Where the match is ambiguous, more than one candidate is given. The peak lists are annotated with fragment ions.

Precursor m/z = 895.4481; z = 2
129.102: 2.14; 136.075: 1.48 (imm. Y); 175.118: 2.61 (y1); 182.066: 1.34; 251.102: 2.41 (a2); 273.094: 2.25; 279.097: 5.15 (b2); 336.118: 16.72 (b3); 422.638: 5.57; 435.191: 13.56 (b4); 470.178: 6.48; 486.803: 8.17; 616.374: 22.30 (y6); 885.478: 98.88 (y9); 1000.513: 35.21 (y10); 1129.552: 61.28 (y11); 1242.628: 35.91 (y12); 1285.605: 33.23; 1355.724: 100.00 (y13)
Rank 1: DYGVLIEDGPDAGVTLR [very strong, 99%]
Molecular formula: C78H124N20O28
Calculated mass: 1788.8894 Da
Intensity explained: 87%
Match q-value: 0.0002
Species: Chlamydomonas reinhardtii
Neutral mass: 1788.882 Da

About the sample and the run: The sample originates from Chlamydomonas reinhardtii. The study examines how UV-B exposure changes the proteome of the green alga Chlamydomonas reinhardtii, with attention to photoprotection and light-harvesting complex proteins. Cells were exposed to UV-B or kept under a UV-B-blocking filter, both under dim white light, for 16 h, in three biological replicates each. Recorded for this sample: material: cells, membrane-enriched pellet; treatment: UV-B; time: 16 h; medium: High Salt Medium. For digestion, trypsin was used. The instrument in this experiment was Q Exactive HF.